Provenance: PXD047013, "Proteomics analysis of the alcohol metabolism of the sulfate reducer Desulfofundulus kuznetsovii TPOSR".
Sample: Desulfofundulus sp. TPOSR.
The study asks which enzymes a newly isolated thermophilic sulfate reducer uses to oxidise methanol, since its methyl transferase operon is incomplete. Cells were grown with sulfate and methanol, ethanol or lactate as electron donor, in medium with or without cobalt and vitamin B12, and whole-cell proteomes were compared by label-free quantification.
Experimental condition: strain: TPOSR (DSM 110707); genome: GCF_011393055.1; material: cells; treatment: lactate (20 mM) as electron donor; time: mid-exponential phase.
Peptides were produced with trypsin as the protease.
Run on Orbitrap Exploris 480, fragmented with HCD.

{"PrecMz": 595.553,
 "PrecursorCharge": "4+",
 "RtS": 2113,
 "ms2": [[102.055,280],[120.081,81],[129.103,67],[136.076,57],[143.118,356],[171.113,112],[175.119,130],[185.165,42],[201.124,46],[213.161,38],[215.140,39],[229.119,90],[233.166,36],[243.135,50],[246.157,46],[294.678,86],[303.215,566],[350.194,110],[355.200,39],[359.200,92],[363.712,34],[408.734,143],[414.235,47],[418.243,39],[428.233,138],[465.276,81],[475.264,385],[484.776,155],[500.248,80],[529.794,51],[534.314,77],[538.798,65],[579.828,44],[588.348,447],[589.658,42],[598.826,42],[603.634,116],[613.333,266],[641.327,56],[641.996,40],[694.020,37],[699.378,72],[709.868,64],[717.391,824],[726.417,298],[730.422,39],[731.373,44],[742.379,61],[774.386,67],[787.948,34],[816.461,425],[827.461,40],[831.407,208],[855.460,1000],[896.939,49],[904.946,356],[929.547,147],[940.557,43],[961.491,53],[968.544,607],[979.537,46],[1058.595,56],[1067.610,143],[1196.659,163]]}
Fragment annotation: 175.119 (y1); 246.157 (y2); 730.422 (y6); 579.828 (y9^2+); 709.868 (y11^2+); 774.386 (y12^2+); 831.407 (y13^2+); 904.946 (y14^2+); 603.634 (y14^3+); 961.491 (y15^2+); 641.327 (y15^3+); 694.020 (y17^3+); 171.113 (b2); 143.118 (a2); 102.055 (imm(E)); 120.081 (imm(F)); 136.076 (imm(Y))
Top candidate: GLESAIFNEMEHYKKQVEAR (prob. 0.99)
Source protein: Aminotransferase (SAMN02745219_00355, A0A1M6B9D4)
Observed mass: 2378.183 Da
Likely co-fragmented peptide: LRDDLLELVELGDKR, 3+, precursor 595.34. Ions: 303.215 (y2); 418.243 (y3); 475.264 (y4); 500.248 (b4); 588.348 (y5); 613.333 (b5); 717.391 (y6); 726.417 (b6); 816.461 (y7); 855.460 (b7); 929.547 (y8); 968.544 (b8); 1058.595 (y9); 1067.610 (b9); 1196.659 (b10)